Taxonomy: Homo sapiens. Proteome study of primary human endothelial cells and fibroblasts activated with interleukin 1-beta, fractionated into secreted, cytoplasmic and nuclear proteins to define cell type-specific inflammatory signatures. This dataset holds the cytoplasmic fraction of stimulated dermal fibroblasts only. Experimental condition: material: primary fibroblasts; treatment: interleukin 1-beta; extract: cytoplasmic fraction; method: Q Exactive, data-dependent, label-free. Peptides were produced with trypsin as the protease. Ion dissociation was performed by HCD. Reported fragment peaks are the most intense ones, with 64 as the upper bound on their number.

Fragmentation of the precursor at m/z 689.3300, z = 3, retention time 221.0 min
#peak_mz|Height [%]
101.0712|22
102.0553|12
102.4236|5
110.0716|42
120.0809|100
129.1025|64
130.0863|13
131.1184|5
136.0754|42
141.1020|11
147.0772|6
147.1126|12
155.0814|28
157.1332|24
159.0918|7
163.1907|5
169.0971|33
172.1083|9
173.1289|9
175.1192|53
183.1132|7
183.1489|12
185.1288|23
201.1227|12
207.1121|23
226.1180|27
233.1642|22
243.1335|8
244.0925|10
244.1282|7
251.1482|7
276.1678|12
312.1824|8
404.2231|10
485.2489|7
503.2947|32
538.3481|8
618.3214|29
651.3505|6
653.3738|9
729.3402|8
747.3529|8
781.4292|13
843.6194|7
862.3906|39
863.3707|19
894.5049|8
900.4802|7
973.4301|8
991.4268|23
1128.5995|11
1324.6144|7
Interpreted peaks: 175.1192 = y1, 276.1678 = y2, 404.2231 = y3, 503.2947 = y4, 618.3214 = y5, 862.3906 = y7, 991.4268 = y8, 185.1288 = b2, 973.4301 = y8-H2O, 157.1332 = a2, 101.0712 = immonium Q, 102.0553 = immonium E, 120.0809 = immonium F
Ranked matches:
1) ALLC(+57.02)FLDQ(+0.98)LEDEDVQTR, probability 95%
PTMs: carbamidomethylation on C4 and deamidation on Q8
Calculated mass: 2064.9674 Da
Share of listed intensity explained: 41%
Protein's organism: Homo sapiens